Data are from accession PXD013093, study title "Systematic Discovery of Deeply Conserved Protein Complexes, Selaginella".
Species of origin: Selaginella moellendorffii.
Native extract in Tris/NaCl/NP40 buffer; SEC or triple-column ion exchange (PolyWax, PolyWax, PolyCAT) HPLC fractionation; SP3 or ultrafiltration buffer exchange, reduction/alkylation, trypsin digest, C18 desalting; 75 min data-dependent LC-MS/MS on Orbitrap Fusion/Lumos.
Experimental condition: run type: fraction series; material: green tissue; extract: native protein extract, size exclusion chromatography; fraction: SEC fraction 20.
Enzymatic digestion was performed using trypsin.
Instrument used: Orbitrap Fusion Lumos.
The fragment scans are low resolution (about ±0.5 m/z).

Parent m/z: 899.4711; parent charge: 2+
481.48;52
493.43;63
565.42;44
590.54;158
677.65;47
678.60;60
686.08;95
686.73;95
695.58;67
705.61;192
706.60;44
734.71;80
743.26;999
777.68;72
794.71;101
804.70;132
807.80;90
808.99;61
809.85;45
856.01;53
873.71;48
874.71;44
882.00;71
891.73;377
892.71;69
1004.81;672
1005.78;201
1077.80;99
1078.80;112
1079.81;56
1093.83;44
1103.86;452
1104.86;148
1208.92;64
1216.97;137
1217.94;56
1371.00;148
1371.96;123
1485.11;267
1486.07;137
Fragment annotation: 590.54 = y5 | 705.61 = y6 +D | 804.70 = y7 +V | 891.73 = y8 +S | 1004.81 = y9 +L | 1103.86 = y10 +V | 1216.97 = y11 +L | 1485.11 = y14 +PGN | 743.26 = y14(2+) | 807.80 = y15(2+) +E | 695.58 = b7 | 794.71 = b8 +V | 1093.83 = b11 +LSV | 1208.92 = b12 +D | 873.71 = y8-H2O | 1371.00 = y13-NH3 | 565.42 = b6-NH3 | 677.65 = b7-H2O | 678.60 = b7-NH3 | 777.68 = b8-NH3 | 706.60 = y6 iso1 | 892.71 = y8 iso1 | 1005.78 = y9 iso1 | 1104.86 = y10 iso1 | 1217.94 = y11 iso1 | 1371.96 = y13-NH3 iso1 | 1486.07 = y14 iso1
Rank 1: SPEPGNLVLSVDNTLSR [0.99]
Mods: none
Formula: C76H128N22O28
Monoisotopic mass: 1796.9268 Da
Intensity explained: 84%
Backbone bonds with an ion: 9 of 16
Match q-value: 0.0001
Measured neutral mass: 1796.928 Da
Order not shown by the fragments: S1-P2, P4-N6, N13-R17